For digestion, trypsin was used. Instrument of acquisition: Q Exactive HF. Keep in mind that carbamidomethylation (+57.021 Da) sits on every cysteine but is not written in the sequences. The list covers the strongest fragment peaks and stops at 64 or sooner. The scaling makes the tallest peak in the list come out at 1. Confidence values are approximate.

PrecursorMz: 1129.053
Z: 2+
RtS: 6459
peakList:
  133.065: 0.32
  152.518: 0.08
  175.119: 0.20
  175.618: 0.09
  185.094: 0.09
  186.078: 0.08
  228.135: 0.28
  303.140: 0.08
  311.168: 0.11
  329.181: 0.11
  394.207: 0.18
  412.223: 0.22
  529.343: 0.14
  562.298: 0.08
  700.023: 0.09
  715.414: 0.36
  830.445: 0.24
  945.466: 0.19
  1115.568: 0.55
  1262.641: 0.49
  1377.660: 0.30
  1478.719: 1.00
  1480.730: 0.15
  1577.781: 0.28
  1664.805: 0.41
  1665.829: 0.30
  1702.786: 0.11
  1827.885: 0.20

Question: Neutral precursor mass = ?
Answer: The expression (m/z − 1.00728) × 2 evaluates to 2256.091 Da.

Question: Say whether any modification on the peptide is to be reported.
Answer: None to report.

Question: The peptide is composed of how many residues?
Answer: The peptide is 20 residues long.

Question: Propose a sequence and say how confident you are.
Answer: LNTTYSVTDFGLDDGEQLLR (high)

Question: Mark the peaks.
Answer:
y1: 175.119
y4: 529.343
y6: 715.414
y7: 830.445
y8: 945.466
y10: 1115.568
y11: 1262.641
y12: 1377.660
y13: 1478.719
y14: 1577.781
y15: 1664.805
y16: 1827.885
b2: 228.135
b3: 329.181
b3-H2O: 311.168
b4-H2O: 412.223

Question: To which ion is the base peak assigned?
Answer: m/z 1478.719 is due to y13, that is, the last 13 residues (TDFGLDDGEQLLR), charge 1+.

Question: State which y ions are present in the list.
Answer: y1, y4, y6, y7, y8, y10, y11, y12, y13, y14, y15 and y16.

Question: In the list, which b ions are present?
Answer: b2 and b3.

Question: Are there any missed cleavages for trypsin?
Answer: Missed cleavages: none.